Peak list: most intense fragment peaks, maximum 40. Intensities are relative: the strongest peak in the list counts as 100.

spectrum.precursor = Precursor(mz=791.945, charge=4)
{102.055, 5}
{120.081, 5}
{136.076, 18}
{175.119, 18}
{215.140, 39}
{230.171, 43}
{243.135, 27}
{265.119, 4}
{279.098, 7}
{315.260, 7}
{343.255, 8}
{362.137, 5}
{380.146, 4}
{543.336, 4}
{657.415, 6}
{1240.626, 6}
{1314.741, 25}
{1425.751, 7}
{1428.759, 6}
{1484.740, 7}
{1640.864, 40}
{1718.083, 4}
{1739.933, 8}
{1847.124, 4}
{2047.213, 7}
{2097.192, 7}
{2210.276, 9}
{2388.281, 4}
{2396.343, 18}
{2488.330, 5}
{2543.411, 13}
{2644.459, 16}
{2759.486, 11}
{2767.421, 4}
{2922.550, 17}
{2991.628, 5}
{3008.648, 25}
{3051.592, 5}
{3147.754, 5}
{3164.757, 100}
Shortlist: {"[TMT6plex]-IAEC[Carbamidomethyl]SSQLAEEEEK[TMT6plex]AK[TMT6plex]NLAK[TMT6plex]": 0.90}
Modifications: a TMT 6/10/11-plex tag on the N-terminus, carbamidomethylation on C4, a TMT 6/10/11-plex tag on K14, a TMT 6/10/11-plex tag on K16 and a TMT 6/10/11-plex tag on K20 | Chemical formula: C125[13C]16H238N30[15N]4O44S | Matched intensity: 34% | Cleavages seen: 5 of 19 | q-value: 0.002 | From protein: Myosin-10 (MYH10, P35580) | Protein positions: 1008-1027 | Taxon: Homo sapiens | Precursor neutral mass: 3163.751 Da
Labelled peaks:
1718.083 y9
1847.124 y10
2047.213 y12
343.255 b1
543.336 b3
657.415 y4-NH3
315.260 a1
3164.757 prec
102.055 imm. E
230.171 tag ion

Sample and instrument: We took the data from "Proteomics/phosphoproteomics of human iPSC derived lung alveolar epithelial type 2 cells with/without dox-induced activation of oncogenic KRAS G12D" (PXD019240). The biological material was derived from Homo sapiens. Sample conditions: strain: iPSC line with NKX2-1 GFP and SFTPC tdTomato reporters; material: iPSC-derived alveolar epithelial type 2 cells; genotype: doxycycline-inducible KRAS G12D in AAVS1; extract: whole proteome; tmt mix: doxycycline vs vehicle. The proteins underwent trypsin digestion. The instrument was Q Exactive HF-X. Fragments with a clear isotope pattern were recalculated as singly charged ions.